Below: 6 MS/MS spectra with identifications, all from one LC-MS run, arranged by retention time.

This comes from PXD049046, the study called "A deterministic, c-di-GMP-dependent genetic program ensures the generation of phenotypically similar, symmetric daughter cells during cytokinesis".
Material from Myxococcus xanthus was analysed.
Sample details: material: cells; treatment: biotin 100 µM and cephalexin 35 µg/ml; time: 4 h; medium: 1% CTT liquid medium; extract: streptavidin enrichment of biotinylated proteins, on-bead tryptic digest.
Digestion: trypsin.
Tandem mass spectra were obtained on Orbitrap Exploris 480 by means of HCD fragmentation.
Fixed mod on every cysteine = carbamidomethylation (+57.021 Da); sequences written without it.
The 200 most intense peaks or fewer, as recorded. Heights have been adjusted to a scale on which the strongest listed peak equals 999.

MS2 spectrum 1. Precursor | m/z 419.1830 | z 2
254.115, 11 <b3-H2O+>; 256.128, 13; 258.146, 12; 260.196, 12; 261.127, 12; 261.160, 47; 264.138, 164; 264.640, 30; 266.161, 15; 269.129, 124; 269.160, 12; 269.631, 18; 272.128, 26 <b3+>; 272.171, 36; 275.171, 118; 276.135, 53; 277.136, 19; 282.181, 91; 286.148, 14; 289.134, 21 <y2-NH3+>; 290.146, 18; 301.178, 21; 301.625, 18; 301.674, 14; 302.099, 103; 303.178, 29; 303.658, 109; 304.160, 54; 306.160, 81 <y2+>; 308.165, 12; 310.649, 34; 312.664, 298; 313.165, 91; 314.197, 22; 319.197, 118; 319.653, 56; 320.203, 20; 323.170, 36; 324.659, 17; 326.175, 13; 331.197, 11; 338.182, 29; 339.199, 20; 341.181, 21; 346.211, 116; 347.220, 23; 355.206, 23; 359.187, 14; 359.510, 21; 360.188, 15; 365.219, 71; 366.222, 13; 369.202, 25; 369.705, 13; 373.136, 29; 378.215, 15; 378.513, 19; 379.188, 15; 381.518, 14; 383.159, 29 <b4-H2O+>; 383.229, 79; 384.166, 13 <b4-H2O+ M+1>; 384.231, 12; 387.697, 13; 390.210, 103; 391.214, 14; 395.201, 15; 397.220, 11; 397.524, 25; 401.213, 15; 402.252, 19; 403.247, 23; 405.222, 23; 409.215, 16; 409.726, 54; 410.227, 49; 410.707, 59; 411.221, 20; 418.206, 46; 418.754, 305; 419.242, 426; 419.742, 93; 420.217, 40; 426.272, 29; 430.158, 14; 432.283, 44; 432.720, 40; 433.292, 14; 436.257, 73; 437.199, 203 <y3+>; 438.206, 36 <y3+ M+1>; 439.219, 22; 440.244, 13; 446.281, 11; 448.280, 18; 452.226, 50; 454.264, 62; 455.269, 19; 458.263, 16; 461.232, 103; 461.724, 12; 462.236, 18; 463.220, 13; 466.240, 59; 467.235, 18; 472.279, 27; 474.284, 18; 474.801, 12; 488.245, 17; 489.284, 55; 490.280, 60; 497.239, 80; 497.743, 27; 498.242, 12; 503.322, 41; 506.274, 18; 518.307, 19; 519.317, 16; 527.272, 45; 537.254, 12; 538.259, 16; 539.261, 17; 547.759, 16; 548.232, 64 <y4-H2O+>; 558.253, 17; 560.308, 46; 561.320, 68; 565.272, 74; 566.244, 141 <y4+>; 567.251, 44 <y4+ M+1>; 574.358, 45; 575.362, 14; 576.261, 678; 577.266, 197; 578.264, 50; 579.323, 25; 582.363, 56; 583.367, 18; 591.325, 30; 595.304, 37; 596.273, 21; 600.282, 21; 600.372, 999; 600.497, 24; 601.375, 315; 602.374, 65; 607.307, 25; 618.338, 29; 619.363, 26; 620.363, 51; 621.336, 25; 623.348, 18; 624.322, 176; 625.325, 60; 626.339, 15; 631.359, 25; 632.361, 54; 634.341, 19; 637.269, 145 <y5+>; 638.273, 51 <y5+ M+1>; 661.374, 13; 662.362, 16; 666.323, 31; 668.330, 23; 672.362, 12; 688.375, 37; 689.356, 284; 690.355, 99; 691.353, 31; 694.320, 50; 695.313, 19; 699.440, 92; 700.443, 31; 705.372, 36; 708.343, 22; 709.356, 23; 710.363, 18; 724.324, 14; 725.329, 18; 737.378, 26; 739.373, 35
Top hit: EAAEMMR
How sure: probable
Runners-up: none
Matched intensity: 9%
Likely interfering peptide: HVPALTAK, 2+, precursor 418.75. Ions: 319.197 -> y3+, 405.222 -> b4+, 432.283 -> y4+, 503.322 -> y5+, 518.307 -> b5+, 600.372 -> y6+, 699.440 -> y7+

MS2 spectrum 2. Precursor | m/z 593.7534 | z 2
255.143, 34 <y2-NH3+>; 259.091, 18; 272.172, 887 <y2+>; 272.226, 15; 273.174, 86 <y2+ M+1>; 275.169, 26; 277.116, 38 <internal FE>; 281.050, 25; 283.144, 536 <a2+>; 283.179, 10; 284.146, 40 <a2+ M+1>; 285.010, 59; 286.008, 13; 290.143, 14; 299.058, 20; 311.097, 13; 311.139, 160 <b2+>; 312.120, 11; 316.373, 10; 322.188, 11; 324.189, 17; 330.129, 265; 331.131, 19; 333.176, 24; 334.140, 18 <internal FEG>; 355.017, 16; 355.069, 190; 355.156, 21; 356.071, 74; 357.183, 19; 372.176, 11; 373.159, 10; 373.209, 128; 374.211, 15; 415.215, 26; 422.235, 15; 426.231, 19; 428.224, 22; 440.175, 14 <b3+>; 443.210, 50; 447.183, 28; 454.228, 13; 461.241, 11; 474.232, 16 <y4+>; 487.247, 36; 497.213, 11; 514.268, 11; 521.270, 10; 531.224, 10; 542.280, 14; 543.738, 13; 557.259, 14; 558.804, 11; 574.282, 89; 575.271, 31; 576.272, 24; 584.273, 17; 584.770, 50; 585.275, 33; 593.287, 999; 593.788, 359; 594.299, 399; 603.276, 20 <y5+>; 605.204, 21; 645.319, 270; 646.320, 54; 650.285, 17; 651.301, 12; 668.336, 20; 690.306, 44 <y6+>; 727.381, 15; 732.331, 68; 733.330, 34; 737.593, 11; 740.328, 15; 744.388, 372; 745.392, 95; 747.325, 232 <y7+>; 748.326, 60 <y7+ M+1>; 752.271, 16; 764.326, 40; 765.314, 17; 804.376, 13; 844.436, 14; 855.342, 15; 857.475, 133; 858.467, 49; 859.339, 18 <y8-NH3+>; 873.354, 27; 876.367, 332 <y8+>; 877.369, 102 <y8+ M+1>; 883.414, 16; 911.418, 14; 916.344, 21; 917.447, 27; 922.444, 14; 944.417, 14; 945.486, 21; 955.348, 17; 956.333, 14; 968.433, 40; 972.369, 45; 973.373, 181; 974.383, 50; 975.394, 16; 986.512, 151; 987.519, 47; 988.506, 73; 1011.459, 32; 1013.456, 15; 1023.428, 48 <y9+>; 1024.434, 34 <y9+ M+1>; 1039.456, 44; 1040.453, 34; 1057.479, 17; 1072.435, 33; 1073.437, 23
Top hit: YFEGSESDPR
How sure: confident
Runners-up: none
Matched intensity: 32%

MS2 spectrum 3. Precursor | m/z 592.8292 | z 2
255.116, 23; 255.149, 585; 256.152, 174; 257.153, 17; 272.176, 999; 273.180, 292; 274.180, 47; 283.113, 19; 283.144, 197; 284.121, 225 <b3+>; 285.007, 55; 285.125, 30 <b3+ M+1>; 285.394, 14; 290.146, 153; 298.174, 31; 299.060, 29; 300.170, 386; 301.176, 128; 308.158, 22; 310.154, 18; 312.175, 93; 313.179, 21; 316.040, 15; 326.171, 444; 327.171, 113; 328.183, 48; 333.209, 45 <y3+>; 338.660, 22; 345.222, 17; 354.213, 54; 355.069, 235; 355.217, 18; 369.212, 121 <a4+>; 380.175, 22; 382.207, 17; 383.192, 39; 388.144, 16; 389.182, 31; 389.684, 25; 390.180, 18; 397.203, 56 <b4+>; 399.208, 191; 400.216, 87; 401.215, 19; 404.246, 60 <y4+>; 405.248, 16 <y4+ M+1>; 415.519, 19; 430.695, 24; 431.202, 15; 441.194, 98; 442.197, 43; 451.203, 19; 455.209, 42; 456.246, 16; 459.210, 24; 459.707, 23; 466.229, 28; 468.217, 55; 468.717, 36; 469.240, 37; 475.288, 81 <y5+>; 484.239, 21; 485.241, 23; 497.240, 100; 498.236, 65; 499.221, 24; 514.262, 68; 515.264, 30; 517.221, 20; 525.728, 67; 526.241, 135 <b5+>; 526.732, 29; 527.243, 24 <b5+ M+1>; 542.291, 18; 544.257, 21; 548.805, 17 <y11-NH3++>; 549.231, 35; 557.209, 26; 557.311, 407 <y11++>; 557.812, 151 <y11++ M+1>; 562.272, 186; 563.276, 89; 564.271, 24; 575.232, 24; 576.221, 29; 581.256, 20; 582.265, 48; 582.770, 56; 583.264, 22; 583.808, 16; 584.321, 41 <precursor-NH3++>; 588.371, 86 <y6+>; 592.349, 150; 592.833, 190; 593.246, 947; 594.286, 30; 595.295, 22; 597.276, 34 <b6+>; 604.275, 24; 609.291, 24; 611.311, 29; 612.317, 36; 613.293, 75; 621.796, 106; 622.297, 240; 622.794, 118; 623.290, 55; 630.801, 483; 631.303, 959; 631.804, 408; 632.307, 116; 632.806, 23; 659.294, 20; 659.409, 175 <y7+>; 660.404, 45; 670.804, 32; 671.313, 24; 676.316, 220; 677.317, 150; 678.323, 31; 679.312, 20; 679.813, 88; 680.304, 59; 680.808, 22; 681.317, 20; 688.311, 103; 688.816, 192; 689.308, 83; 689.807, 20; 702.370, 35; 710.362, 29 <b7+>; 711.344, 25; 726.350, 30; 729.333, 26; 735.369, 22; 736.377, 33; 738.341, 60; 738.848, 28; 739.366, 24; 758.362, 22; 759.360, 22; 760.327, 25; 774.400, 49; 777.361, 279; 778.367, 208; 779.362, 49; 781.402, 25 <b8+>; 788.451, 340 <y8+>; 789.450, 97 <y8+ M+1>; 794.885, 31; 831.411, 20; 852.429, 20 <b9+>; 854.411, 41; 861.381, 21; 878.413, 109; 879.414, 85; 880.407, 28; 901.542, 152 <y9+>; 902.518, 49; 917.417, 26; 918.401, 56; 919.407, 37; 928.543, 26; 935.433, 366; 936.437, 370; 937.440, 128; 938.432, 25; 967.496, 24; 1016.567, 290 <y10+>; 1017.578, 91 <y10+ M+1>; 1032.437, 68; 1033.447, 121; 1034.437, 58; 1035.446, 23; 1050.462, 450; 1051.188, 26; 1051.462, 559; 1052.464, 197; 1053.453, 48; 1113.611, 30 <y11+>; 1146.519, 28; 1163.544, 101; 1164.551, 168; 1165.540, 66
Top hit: APDIEALAASVK
How sure: confident
Runners-up: none
Matched intensity: 15%
Likely interfering peptide: WLVDPLDGTTNYSHR, 3+, precursor 591.96. Ions: 300.170 -> b2+, 312.175 -> y2+, 399.208 -> y3+, 514.262 -> b4+, 562.272 -> y4+, 611.311 -> b5+, 676.316 -> y5+, 777.361 -> y6+, 935.433 -> y8+, 1163.544 -> y10+

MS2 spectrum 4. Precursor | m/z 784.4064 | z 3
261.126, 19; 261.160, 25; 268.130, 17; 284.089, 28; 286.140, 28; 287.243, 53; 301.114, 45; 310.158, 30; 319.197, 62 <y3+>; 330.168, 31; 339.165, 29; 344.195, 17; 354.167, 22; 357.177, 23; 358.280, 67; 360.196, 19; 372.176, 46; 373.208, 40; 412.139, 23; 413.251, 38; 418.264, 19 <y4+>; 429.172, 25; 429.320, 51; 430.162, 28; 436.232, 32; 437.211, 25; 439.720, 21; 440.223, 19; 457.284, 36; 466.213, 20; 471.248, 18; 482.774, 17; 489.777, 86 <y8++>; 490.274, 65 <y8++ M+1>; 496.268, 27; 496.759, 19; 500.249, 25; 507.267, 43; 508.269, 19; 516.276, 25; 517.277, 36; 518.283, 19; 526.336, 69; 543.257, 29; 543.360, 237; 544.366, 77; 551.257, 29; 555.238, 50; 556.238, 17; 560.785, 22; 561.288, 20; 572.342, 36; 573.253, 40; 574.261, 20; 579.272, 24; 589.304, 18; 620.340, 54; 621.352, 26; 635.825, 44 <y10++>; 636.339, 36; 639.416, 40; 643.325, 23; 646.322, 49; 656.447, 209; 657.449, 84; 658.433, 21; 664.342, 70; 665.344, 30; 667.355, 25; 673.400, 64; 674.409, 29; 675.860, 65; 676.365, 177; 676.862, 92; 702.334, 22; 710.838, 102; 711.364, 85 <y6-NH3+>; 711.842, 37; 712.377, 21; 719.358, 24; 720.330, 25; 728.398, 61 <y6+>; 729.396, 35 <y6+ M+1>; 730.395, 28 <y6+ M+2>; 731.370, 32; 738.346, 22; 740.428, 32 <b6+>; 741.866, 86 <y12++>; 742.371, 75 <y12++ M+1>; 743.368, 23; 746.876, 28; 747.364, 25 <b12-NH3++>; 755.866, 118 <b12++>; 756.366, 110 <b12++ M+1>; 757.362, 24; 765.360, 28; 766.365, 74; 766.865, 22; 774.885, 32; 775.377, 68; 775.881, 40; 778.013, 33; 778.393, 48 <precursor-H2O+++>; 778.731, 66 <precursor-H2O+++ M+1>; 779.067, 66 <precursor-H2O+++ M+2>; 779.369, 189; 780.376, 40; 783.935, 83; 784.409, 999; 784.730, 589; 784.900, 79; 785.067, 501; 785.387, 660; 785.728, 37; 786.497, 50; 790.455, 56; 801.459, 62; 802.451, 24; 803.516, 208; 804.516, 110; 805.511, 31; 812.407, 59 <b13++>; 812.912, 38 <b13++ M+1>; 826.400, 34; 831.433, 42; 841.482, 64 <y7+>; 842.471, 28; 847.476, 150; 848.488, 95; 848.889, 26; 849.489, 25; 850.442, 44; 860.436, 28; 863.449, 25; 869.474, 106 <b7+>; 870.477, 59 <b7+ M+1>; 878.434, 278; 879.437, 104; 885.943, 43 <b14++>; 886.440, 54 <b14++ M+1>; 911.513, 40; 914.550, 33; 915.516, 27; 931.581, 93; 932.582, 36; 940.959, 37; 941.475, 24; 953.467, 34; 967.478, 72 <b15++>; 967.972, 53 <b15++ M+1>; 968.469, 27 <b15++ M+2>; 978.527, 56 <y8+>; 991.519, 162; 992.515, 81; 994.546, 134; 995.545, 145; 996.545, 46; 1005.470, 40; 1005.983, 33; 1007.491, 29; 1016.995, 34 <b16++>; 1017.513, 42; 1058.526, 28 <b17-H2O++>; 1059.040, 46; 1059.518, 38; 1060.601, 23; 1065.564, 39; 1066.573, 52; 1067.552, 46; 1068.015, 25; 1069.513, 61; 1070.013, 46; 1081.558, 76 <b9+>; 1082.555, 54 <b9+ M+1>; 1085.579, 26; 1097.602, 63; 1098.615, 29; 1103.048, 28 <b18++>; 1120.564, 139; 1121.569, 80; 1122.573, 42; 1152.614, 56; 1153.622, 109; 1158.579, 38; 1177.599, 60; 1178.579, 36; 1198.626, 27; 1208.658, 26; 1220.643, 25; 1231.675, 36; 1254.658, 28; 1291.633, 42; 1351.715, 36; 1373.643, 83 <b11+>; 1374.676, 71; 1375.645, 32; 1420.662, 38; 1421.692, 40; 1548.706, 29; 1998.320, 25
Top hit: VRLELEEPDYEHIFYVTAK
How sure: probable
Runners-up: none
Matched intensity: 16%

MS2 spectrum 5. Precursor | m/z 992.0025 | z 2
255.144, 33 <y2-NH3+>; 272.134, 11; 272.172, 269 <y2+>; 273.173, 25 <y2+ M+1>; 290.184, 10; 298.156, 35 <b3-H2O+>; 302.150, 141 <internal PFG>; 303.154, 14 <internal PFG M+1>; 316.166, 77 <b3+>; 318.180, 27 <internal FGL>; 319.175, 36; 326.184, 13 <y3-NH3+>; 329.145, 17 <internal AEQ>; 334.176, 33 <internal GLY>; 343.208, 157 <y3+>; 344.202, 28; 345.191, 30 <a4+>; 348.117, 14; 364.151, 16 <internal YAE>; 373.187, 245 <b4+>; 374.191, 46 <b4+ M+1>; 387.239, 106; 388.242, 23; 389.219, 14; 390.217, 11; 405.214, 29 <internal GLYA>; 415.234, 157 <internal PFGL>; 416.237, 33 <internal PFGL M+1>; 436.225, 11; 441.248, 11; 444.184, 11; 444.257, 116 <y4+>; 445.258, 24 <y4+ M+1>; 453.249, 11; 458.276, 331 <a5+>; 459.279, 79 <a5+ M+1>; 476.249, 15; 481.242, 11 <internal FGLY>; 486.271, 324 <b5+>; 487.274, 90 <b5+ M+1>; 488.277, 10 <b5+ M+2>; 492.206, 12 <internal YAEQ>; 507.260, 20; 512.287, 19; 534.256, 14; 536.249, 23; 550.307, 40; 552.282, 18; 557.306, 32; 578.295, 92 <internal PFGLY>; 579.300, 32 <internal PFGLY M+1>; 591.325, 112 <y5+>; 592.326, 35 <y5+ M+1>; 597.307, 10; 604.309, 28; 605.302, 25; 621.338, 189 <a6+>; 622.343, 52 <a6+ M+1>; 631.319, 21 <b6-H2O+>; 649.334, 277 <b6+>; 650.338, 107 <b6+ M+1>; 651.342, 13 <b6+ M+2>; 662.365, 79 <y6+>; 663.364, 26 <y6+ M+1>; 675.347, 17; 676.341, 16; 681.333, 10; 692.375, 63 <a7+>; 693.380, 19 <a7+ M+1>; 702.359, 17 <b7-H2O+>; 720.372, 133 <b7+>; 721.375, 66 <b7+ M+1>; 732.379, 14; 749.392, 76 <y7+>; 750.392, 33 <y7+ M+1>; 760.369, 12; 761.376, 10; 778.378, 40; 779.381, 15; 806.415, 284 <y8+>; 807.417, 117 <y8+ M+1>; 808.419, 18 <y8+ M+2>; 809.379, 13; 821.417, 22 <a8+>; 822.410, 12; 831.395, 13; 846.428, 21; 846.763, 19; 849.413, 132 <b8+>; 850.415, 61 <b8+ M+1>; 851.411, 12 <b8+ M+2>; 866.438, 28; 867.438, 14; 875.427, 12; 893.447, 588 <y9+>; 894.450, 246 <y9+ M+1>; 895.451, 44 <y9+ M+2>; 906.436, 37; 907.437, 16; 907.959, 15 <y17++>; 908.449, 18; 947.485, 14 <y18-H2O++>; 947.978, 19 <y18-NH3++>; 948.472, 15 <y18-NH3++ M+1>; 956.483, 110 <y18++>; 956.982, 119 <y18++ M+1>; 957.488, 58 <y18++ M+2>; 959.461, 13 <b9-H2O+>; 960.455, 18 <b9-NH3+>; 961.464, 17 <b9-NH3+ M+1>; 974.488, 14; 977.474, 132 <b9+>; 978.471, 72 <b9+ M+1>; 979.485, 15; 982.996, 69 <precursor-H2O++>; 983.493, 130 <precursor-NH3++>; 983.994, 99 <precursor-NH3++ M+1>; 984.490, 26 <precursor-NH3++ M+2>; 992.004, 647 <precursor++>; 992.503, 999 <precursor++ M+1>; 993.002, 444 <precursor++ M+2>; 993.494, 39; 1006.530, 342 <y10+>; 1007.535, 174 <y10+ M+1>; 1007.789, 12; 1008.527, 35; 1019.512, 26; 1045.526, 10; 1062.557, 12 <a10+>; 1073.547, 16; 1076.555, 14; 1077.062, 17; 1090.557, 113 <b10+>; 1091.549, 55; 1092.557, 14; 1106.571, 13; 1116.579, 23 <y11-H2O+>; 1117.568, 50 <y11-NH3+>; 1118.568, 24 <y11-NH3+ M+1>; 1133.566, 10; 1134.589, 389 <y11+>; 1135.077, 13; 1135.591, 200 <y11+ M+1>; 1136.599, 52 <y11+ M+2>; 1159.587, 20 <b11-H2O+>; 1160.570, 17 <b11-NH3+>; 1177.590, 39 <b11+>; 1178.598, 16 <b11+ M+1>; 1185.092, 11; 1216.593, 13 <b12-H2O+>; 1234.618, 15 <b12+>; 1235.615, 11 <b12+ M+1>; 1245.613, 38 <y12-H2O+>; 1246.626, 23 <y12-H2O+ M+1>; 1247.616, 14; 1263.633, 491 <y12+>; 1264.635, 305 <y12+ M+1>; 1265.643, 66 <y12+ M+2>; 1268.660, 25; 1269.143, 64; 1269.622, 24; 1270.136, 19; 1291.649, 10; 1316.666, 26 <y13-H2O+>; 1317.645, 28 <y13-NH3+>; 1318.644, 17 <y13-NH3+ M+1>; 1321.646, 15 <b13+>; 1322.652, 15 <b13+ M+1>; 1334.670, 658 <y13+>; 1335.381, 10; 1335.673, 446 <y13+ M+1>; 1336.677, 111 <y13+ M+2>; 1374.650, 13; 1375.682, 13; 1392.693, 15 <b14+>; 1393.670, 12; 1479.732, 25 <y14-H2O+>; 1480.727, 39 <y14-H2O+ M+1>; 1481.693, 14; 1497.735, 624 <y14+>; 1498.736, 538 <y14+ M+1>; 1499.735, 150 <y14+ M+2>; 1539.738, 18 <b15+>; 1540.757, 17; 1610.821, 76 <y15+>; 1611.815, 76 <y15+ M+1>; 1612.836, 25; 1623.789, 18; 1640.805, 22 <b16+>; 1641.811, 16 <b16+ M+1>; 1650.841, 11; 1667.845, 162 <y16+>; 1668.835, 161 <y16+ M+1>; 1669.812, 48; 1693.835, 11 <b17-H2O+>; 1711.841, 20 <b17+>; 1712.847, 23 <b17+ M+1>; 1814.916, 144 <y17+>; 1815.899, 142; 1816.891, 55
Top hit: APFGLYAEQLSGSAFTAPR
How sure: confident
Runners-up: none
Matched intensity: 89%

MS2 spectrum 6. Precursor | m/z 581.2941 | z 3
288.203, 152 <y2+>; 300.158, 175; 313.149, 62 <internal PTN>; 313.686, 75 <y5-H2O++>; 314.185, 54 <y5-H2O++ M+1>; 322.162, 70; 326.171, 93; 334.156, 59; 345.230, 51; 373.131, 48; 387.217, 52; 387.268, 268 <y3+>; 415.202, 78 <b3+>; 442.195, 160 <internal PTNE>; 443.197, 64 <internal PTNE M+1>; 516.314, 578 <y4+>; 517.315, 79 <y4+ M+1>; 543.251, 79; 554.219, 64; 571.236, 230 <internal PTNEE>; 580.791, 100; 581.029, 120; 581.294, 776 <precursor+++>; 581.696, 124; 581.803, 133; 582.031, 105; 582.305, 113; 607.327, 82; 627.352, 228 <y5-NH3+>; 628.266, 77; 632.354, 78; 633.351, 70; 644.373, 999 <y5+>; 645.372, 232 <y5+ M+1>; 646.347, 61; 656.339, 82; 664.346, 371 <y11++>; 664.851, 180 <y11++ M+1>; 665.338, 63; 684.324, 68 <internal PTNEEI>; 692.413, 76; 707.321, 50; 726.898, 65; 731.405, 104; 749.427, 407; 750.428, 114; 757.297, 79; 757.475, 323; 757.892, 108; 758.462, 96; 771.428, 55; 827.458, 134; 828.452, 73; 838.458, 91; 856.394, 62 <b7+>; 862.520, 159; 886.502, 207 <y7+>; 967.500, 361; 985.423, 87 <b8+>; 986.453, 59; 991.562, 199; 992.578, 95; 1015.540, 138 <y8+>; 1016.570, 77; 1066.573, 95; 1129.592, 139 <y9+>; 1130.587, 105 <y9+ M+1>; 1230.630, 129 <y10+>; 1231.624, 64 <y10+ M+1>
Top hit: DIWPTNEEIQEVIR
How sure: confident
Runners-up: none
Matched intensity: 54%